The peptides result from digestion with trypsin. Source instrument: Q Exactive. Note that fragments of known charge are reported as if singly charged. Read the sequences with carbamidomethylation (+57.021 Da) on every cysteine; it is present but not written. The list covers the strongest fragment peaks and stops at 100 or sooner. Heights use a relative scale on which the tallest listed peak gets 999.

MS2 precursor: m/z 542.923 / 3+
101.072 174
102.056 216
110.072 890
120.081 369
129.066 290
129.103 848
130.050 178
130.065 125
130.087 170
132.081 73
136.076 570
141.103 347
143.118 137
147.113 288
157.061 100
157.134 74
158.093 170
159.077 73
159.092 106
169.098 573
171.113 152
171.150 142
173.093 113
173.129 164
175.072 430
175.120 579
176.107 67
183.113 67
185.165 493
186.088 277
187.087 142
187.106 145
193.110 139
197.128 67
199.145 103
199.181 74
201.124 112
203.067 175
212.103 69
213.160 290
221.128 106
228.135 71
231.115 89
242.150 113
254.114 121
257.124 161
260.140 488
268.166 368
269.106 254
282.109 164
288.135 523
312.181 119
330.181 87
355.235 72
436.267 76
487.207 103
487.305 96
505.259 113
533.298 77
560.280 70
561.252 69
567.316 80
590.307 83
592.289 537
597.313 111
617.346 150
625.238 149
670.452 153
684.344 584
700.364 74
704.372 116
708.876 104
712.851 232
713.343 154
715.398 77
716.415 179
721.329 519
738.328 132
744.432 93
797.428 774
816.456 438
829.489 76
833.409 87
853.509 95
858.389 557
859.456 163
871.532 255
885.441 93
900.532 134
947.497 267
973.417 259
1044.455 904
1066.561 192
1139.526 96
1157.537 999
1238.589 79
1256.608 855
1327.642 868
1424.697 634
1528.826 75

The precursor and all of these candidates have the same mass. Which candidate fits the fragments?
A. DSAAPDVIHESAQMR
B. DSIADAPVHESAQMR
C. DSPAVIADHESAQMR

C - DSPAVIADHESAQMR. Matches among the b and y ions: 8 for A, 8 for B and 14 for C.

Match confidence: 99%
Fragment annotation:
* 101.07 = immonium Q
* 102.06 = immonium E
* 110.07 = immonium H
* 158.09 = y1-NH3
* 175.07 = a2
* 175.12 = y1
* 203.07 = b2
* 268.17 = internal PAV
* 282.11 = b3-H2O
* 288.14 = y5-NH3 2+
* 355.24 = internal AVIA
* 487.21 = y8 2+
* 505.26 = y4
* 567.32 = internal PAVIAD
* 592.29 = y5
* 712.85 = y13 2+
* 721.33 = y6
* 858.39 = y7
* 973.42 = y8
* 1044.46 = y9
* 1139.53 = y10-H2O
* 1157.54 = y10
* 1238.59 = y11-H2O
* 1256.61 = y11
* 1327.64 = y12
* 1424.70 = y13